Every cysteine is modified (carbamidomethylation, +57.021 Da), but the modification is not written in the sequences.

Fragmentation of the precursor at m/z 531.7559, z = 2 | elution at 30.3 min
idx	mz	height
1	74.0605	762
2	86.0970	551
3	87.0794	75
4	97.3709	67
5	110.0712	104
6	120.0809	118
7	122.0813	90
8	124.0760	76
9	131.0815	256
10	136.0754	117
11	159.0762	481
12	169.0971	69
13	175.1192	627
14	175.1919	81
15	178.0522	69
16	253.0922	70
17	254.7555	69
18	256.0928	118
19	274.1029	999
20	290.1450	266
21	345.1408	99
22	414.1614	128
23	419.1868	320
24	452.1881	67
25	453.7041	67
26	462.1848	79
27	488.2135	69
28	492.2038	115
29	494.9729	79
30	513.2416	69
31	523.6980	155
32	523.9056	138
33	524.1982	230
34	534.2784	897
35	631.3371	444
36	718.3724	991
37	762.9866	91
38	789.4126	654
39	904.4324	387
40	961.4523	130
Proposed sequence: TGDASVLEDR
Confidence: 99%
Modifications: none; Calculated monoisotopic mass: 1061.4989 Da; Precursor error: -1.6 ppm; Share of listed intensity explained: 70%; Cleavages seen: 8 of 9; Protein: C-phycocyanin beta subunit (cpcB, Q54714); Position in protein: 99-108; Species: Synechocystis sp.; Measured neutral mass: 1061.497 Da
Explained peaks: 175.1192 = y1, 290.1450 = y2, 419.1868 = y3, 631.3371 = y5, 718.3724 = y6, 789.4126 = y7, 904.4324 = y8, 961.4523 = y9, 159.0762 = b2, 274.1029 = b3, 345.1408 = b4, 256.0928 = b3-H2O, 414.1614 = b5-H2O, 74.0605 = a1, 131.0815 = a2, 86.0970 = immonium L/I

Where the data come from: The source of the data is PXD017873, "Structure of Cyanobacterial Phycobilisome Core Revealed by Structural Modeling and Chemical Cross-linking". Sample: Synechocystis sp. PCC 6803 substr. GT-S. The study aims to model the structure of the cyanobacterial phycobilisome core and its coupling to the photosystems. Isolated phycobilisome core preparations were cross-linked with an isotope-coded cross-linker, and the cross-links were identified by mass spectrometry. The cross-link restraints were combined with homology modeling. Recorded for this sample: treatment: BS3 chemical cross-linking. The protease used was trypsin. Measured on Q Exactive HF.